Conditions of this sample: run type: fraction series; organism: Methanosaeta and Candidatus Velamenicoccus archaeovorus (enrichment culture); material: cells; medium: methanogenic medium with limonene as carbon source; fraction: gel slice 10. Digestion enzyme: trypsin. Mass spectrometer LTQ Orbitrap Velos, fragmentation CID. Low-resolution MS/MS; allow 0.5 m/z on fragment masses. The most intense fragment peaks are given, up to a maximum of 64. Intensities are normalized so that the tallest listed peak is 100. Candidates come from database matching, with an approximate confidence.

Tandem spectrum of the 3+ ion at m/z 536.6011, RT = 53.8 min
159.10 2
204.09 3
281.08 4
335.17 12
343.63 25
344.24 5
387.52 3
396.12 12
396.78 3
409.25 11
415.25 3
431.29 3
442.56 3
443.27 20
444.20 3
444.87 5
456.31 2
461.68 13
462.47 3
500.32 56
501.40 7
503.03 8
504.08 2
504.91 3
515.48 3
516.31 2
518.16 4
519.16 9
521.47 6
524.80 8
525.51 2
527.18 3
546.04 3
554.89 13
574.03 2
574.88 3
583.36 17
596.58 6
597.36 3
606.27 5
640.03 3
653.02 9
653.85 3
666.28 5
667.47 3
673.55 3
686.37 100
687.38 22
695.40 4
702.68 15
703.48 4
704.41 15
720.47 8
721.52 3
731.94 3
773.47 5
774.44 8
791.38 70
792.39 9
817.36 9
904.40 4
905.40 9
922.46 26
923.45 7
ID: VTEIYNAMWGPAAGK [99%]
Monoisotopic mass: 1606.7814 Da
Matched intensity: 76%
Cleavages seen: 8 of 14
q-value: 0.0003
Precursor neutral mass: 1606.781 Da
Peak identities: 686.37 [y7], 791.38 [b7], 500.32 [y6], 922.46 [b8], 343.63 [y7++], 687.38 [y7 13C], 443.27 [y5 or b4], 583.36 [y11++ or b10++], 702.68 [b13++], 704.41 [y13++], 461.68 [b8++], 554.89 [b9++], 396.12 [b7++], 409.25 [y8++], 817.36 [y8], 905.40 [b8-NH3], 792.39 [b7 13C], 720.47 [b6], 501.40 [y6 13C], 923.45 [b8 13C], 606.27 [b5], 444.87 [y9++], 904.40 [b8-H2O], 640.03 [y12++], 204.09 [y2], 721.52 [b6 13C], 159.10 [imm. W]